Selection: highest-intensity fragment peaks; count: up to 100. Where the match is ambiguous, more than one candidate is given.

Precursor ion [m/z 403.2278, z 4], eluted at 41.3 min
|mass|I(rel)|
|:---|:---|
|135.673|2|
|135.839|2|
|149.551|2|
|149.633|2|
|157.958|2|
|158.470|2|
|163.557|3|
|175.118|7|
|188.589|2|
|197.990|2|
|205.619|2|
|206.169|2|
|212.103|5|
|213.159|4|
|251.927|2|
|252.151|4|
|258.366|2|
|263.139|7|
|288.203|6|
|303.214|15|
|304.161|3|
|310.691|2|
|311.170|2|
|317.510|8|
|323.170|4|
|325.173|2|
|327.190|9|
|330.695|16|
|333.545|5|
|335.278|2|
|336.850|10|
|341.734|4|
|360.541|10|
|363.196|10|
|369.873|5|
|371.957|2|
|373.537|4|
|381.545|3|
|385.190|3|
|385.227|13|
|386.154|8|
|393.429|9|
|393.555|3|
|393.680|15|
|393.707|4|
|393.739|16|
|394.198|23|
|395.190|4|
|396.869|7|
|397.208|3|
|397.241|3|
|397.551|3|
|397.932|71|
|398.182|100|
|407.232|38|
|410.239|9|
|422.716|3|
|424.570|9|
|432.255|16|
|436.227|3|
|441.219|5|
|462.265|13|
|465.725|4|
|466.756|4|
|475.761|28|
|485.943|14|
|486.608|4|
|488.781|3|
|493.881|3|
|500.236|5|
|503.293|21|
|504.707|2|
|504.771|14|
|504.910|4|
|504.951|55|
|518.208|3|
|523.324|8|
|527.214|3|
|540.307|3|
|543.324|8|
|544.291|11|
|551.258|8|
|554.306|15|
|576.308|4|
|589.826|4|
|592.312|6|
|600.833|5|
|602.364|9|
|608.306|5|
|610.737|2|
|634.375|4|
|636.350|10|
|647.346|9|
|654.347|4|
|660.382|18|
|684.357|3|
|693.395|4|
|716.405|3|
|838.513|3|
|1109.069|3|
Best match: PGAIAIHHPNVAEKR (0.99)
Mods: none
Monoisotopic mass: 1608.8849 Da
Precursor mass error: -1.7 ppm
Explained intensity: 45%
Cleavages seen: 14 of 14
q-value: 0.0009
Species: Achromobacter lyticus
Precursor neutral mass: 1608.882 Da
Specificity: one end was not made by the enzyme
Peak annotations: 504.951: y14^3, 407.232: y7^2, 475.761: y8^2, 503.293: y4, 660.382: b7, 330.695: b7^2, 432.255: y3, 554.306: b11^2, 303.214: y2, 504.771: b10^2, 485.943: y13^3, 462.265: y12^3, 544.291: y9^2, 636.350: y11^2, 363.196: y9^3, 336.850: b10^3, 410.239: b5, 602.364: y5, 424.570: y11^3, 523.324: b6, 317.510: y8^3, 175.118: y1, 369.873: b11^3, 212.103: int PN, 600.833: y10^2, 589.826: b12^2, 466.756: y8-H2O^2, 252.151: y4^2, 654.347: b13^2, 716.405: y6, 393.555: b12^3, 311.170: int PNV

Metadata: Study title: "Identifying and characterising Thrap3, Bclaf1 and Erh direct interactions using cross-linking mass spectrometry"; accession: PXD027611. The sample derives from Mus musculus. Sample conditions: strain: mouse embryonic stem cells; material: nuclear extract; treatment: DSSO cross-linking; extract: anti-ARID1A immunoprecipitation, high-pH reversed-phase fractionated. The protein sample was treated with trypsin for digestion. How were the spectra acquired? On Orbitrap Fusion Lumos, using CID.